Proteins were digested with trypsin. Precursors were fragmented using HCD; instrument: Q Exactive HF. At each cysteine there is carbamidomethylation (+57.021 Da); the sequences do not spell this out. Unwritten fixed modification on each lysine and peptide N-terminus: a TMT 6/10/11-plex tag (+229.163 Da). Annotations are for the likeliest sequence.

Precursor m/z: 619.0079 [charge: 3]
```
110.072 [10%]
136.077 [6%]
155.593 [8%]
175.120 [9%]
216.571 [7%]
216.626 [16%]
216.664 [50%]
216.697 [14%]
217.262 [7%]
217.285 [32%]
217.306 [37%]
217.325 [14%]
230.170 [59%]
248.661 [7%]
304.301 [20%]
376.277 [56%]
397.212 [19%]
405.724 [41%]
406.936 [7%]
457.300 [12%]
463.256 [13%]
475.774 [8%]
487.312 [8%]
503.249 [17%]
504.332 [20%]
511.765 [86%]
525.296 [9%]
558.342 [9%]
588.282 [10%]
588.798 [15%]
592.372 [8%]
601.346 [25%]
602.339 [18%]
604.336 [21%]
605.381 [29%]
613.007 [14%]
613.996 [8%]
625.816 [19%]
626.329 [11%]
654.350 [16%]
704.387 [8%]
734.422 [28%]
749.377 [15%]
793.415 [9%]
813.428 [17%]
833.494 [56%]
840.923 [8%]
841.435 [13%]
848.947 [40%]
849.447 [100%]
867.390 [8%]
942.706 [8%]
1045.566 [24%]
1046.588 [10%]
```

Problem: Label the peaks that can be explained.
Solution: 110.07 -> imm H, 230.17 -> whole tag, 376.28 -> y1, 397.21 -> b5-NH3++, 405.72 -> b5++, 487.31 -> y2-NH3, 503.25 -> b7-NH3++, 504.33 -> y2, 511.77 -> b7++, 525.30 -> b3, 601.35 -> y8++, 605.38 -> y3, 613.01 -> prec-H2O+++, 625.82 -> b9++, 654.35 -> b4, 734.42 -> y4, 793.42 -> b5-NH3, 833.49 -> y5, 1045.57 -> y7

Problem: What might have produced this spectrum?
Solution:
1. GTHERPDVETQK 0.99

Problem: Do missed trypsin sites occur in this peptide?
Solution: Count: 0.

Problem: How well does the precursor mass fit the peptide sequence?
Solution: The error is +0.9 ppm, given a calculated m/z of 619.0073.